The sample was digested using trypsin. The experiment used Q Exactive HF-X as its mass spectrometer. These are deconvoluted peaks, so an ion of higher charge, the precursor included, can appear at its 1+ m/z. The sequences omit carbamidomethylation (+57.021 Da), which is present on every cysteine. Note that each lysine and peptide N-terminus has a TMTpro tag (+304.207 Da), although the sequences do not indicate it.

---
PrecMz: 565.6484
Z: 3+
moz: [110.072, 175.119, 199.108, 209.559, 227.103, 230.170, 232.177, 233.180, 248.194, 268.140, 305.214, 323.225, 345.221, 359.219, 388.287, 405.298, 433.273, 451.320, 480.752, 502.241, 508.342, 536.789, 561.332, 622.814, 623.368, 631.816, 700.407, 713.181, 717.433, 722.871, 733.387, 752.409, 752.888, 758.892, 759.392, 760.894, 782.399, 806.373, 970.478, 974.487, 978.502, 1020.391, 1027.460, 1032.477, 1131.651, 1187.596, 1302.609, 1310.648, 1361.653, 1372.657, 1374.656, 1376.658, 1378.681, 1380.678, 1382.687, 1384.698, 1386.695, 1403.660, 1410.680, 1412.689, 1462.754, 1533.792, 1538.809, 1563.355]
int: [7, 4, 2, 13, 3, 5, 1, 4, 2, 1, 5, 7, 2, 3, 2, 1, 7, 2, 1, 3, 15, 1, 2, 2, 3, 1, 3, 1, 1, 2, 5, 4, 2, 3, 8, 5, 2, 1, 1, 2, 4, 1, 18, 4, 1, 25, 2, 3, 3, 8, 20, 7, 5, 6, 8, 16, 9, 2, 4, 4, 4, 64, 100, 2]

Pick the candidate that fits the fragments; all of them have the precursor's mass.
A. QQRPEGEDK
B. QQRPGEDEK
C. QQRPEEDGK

Choice C (QQRPEEDGK).

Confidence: high, 99%
Interpreted peaks: 305.214: whole tag, 359.219: b3^2, 433.273: b1, 451.320: y1, 480.752: y6-H2O^2, 508.342: y2, 536.789: b6^2, 561.332: b2, 622.814: b8^2, 623.368: y3, 700.407: b3-NH3, 717.433: b3, 752.409: y4, 978.502: y6, 1187.596: b7